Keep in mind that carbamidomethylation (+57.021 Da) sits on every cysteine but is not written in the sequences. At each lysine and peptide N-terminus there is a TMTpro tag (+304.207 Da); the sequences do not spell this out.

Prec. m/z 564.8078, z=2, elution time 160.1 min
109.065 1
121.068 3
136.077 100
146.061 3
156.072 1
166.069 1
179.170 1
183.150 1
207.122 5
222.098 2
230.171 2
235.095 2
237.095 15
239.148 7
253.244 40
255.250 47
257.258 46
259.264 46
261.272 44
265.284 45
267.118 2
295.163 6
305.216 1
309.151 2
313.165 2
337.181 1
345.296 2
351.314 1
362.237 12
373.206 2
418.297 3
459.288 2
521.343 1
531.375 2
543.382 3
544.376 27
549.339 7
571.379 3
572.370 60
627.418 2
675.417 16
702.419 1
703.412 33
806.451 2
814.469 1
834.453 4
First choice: GPLMMYI, 0.90
Modifications: only the fixed ones
Theoretical neutral mass: 1127.6044 Da
Precursor error: -2.9 ppm
Intensity explained: 43%
Bond coverage: 5 of 6
Observed mass: 1127.601 Da
Peak labels: y2 +YI (295.163) | b1 +G (362.237) | b2 +P (459.288) | b3 +L (572.370) | b4 +M (703.412) | b5 +M (834.453) | a3 (544.376) | a4 (675.417) | imm Y (136.077) | cleaved tag (305.216)

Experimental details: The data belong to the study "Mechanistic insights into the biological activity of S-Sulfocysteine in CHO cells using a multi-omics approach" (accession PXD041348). Sample: Cricetulus griseus. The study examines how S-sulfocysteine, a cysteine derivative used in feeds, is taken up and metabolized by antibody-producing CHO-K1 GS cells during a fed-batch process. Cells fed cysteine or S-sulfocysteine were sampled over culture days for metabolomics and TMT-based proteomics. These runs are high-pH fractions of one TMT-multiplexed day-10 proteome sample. Experimental condition: run type: fraction series; strain: CHO-K1 GS; material: cells; extract: tryptic peptides, high pH reversed-phase fraction; fraction: fraction 4. Digestion was done with trypsin. The mass spectrometer used for acquisition was timsTOF Pro.